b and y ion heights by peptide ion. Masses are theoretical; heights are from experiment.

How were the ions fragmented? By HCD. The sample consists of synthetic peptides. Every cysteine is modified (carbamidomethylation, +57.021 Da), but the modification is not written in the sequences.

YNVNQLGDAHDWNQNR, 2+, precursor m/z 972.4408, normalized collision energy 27
175.119 <11>(y1)  278.114 <47>(b2)
289.162 <10>(y2)  377.182 <19>(b3)
417.220 <11>(y3)  491.225 <14>(b4)
520.736 <2>(y8^2)  531.263 <22>(y4)
606.761 <5>(y10^2)  619.283 <21>(b5)
663.303 <5>(y11^2)  717.343 <54>(y5)
727.332 <10>(y12^2)  732.367 <18>(b6)
784.353 <46>(y13^2)  789.389 <4>(b7)
832.370 <36>(y6)  833.888 <48>(y14^2)
890.909 <13>(y15^2)  904.416 <11>(b8)
969.429 <46>(y7)  975.453 <4>(b9)
1040.466 <53>(y8)  1112.512 <14>(b10)
1155.493 <18>(y9)  1212.514 <100>(y10)
1227.539 <18>(b11)  1325.598 <42>(y11)
1413.618 <8>(b12)  1453.657 <11>(y12)
1527.661 <3>(b13)  1567.700 <15>(y13)
1655.720 <4>(b14)  1666.768 <4>(y14)
1769.763 <4>(b15)

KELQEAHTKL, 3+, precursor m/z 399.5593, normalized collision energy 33
132.102 <90>(y1)  249.655 <55>(y4^2)
258.145 <36>(b2)  260.197 <69>(y2)
285.174 <26>(y5^2)  361.245 <89>(y3)
371.229 <74>(b3)  418.717 <12>(b7^2)
470.267 <14>(y8^2)  498.303 <96>(y4)
499.287 <42>(b4)  533.288 <21>(b9^2)
534.788 <16>(y9^2)  569.341 <53>(y5)
628.330 <29>(b5)  698.383 <91>(y6)
699.367 <40>(b6)  826.442 <100>(y7)
836.426 <12>(b7)  937.474 <29>(b8)

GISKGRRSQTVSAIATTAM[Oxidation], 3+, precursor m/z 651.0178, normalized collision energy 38
166.053 <100>(y1)  171.113 <1>(b2)
237.090 <44>(y2)  258.145 <1>(b3)
338.138 <6>(y3)  439.186 <1>(y4)
485.781 <1>(b9^2)  536.305 <1>(b10^2)
585.839 <2>(b11^2)  599.362 <1>(b6)
629.355 <6>(b12^2)  664.873 <58>(b13^2)
721.415 <60>(b14^2)  755.464 <1>(b7)
756.934 <40>(b15^2)  807.458 <14>(b16^2)
857.982 <19>(b17^2)  893.500 <9>(b18^2)

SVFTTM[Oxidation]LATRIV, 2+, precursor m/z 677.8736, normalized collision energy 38
118.086 <2>(y1)  187.108 <100>(b2)
231.170 <7>(y2)  334.176 <22>(b3)
387.271 <25>(y3)  410.241 <5>(y7^2)
435.224 <6>(b4)  488.319 <50>(y4)
536.271 <1>(b5)  559.356 <91>(y5)
672.440 <85>(y6)  819.476 <32>(y7)
920.523 <33>(y8)  1021.571 <27>(y9)
1124.577 <4>(b10)  1168.639 <14>(y10)

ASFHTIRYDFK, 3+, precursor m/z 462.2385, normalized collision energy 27
147.113 <15>(y1)  159.076 <12>(b2)
294.181 <87>(y2)  407.222 <3>(b7^2)
421.232 <1>(y6^2)  443.204 <4>(b4)
471.756 <15>(y7^2)  540.285 <57>(y8^2)
544.251 <3>(b5)  546.267 <100>(b9^2)
572.271 <1>(y4)  613.819 <43>(y9^2)
619.801 <8>(b10^2)  657.336 <40>(b6)
728.373 <2>(y5)  841.457 <3>(y6)
942.504 <12>(y7)  1079.563 <1>(y8)
1091.527 <1>(b9)

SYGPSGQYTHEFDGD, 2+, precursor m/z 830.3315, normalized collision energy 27
191.066 <8>(y2)  251.103 <18>(b2)
306.093 <9>(y3)  308.124 <12>(b3)
676.773 <56>(y12^2)  705.284 <100>(y13^2)
719.263 <10>(y6)  820.311 <17>(y7)
983.374 <19>(y8)  1168.454 <19>(y10)
1255.486 <15>(y11)  1352.539 <11>(y12)
1409.560 <18>(y13)

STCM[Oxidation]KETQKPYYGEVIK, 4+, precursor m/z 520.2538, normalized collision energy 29
147.113 <17>(y1)  189.087 <22>(b2)
260.197 <7>(y2)  349.118 <2>(b3)
359.265 <7>(y3)  377.149 <1>(b6^2)
484.758 <27>(y8^2)  528.287 <3>(y13^3)
545.329 <21>(y5)  548.805 <9>(y9^2)
577.299 <12>(y14^3)  612.835 <2>(y10^2)
630.643 <100>(y15^3)  663.359 <15>(y11^2)
664.325 <34>(y16^3)  685.808 <5>(b11^2)
708.393 <14>(y6)  727.880 <6>(y12^2)
767.339 <2>(b12^2)  791.927 <8>(y13^2)
860.371 <6>(b14^2)  865.445 <2>(y14^2)
871.456 <6>(y7)  909.906 <3>(b15^2)
968.509 <32>(y8)  982.397 <2>(b8)

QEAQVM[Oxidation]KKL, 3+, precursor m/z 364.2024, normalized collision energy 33
132.102 <41>(y1)  194.650 <3>(y3^2)
258.108 <6>(b2)  260.197 <100>(y2)
268.167 <10>(y4^2)  317.701 <23>(y5^2)
329.146 <36>(b3)  381.731 <11>(y6^2)
388.292 <70>(y3)  416.205 <6>(b7^2)
417.249 <41>(y7^2)  457.204 <4>(b4)
480.253 <22>(b8^2)  535.327 <62>(y4)
634.396 <47>(y5)  762.454 <4>(y6)

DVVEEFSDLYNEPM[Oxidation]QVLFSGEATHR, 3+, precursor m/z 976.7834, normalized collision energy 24
175.119 <10>(y1)  215.103 <78>(b2)
314.171 <39>(b3)  443.214 <23>(b4)
484.263 <9>(y4)  509.259 <12>(y9^2)
572.256 <26>(b5)  622.823 <10>(y11^2)
719.325 <16>(b6)  744.867 <44>(y13^2)
757.359 <26>(y7)  866.410 <35>(y15^2)
904.427 <24>(y8)  947.941 <83>(y16^2)
1004.483 <23>(y17^2)  1017.511 <30>(y9)
1034.468 <12>(b9)  1061.997 <39>(y18^2)
1105.513 <100>(y19^2)  1179.047 <92>(y20^2)
1243.568 <52>(y21^2)  1308.090 <75>(y22^2)
1357.624 <26>(y23^2)  1488.726 <18>(y13)

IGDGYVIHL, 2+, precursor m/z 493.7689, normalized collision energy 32
132.102 <3>(y1)  171.113 <24>(b2)
269.161 <100>(y2)  286.140 <7>(b3)
343.161 <2>(b4)  382.245 <33>(y3)
428.222 <3>(b8^2)  481.313 <15>(y4)
506.225 <2>(b5)  605.293 <6>(b6)
644.377 <6>(y5)  701.398 <21>(y6)
816.425 <22>(y7)  855.436 <10>(b8)
873.446 <85>(y8)

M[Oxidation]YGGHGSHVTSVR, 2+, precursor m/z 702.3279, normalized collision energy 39
175.119 <43>(y1)  311.106 <12>(b2)
361.219 <18>(y3)  368.127 <9>(b3)
462.267 <41>(y4)  490.257 <35>(y9^2)
518.768 <14>(y10^2)  547.279 <40>(y11^2)
561.336 <26>(y5)  562.208 <11>(b5)
628.810 <15>(y12^2)  698.394 <36>(y6)
785.426 <35>(y7)  842.448 <100>(y8)
979.507 <19>(y9)  1036.528 <17>(y10)
1093.550 <44>(y11)

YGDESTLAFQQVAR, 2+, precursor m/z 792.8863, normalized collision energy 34
175.119 <64>(y1)  221.092 <16>(b2)
246.156 <22>(y2)  336.119 <46>(b3)
345.224 <9>(y3)  465.162 <10>(b4)
473.283 <19>(y4)  601.342 <35>(y5)
748.410 <67>(y6)  819.447 <100>(y7)
932.531 <46>(y8)  1033.579 <48>(y9)
1120.611 <45>(y10)

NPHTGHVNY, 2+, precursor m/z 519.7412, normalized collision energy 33
182.081 <34>(y1)  212.103 <9>(b2)
296.124 <83>(y2)  322.649 <45>(b6^2)
349.162 <13>(b3)  372.183 <42>(b7^2)
414.193 <100>(y7^2)  429.204 <26>(b8^2)
450.210 <4>(b4)  462.720 <27>(y8^2)
507.231 <5>(b5)  532.251 <57>(y4)
589.273 <11>(y5)  644.290 <59>(b6)
690.321 <35>(y6)  743.358 <20>(b7)
827.379 <35>(y7)

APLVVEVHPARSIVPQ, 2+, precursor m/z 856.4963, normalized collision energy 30
147.076 <15>(y1)  169.097 <6>(b2)
244.129 <100>(y2)  282.181 <14>(b3)
343.198 <7>(y3)  381.250 <18>(b4)
480.318 <6>(b5)  585.343 <4>(b11^2)
609.361 <14>(b6)  628.859 <14>(b12^2)
666.375 <4>(y12^2)  685.401 <15>(b13^2)
699.415 <3>(y6)  708.429 <10>(b7)
715.909 <4>(y13^2)  734.935 <33>(b14^2)
770.452 <2>(y7)  820.978 <3>(y15^2)
845.488 <12>(b8)  867.505 <43>(y8)
1004.564 <32>(y9)  1013.578 <1>(b10)
1103.632 <12>(y10)  1232.675 <16>(y11)
1331.743 <17>(y12)  1369.795 <7>(b13)
1430.811 <4>(y13)  1468.863 <31>(b14)
1543.896 <2>(y14)